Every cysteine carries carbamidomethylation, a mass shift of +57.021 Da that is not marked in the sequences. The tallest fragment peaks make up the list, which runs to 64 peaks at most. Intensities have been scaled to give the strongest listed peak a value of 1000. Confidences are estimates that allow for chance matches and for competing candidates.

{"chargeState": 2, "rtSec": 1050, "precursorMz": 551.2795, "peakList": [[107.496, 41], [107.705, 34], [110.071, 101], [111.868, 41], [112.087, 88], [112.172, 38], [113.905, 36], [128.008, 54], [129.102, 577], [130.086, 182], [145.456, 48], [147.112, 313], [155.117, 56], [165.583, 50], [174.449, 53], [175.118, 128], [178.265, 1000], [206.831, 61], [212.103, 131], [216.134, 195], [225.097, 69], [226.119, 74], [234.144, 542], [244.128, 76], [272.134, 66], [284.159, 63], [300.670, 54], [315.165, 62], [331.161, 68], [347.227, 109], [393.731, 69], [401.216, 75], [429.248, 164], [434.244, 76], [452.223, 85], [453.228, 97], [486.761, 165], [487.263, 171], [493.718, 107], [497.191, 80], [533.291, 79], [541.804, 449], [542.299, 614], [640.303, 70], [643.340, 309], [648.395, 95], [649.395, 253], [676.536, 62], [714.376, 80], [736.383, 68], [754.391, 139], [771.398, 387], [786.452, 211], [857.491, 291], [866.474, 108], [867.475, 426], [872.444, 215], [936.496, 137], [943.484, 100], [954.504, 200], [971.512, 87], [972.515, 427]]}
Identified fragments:
- y1-H2O, 129.102
- y1-NH3, 130.086
- y1, 147.112
- b3-H2O, 212.103
- b4, 331.161
- y7, 643.340
- y8, 714.376
- y9, 771.398
- y10, 872.444
- y11, 943.484
First choice: ASATGAGPAAAEK
Confidence in the match: 99%
Competing matches: -
PTMs: none
Monoisotopic mass: 1100.5462 Da
Cleavages seen: 6 of 12
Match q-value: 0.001
Residues the ladder does not order: A1-S2, G7-E12
Looks chimeric with: KDAHSTLLSK (2+), giving y2 234.144, b2 244.128, b3 315.165, y3 347.227, b4 452.223, b6 640.303, y6 648.395, b8 866.474, y9 971.512

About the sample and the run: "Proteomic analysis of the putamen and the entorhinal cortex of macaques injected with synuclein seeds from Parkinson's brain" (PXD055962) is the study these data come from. Putamen and entorhinal cortex patches lysed in RIPA; 5 µg protein short SDS-PAGE, in-gel trypsin digestion, peptide extraction; label-free LC-MS/MS on Orbitrap Fusion Lumos. Sample details: organism: Papio (baboon). The proteins underwent trypsin digestion. Precursors were fragmented using HCD; instrument: Orbitrap Fusion Lumos.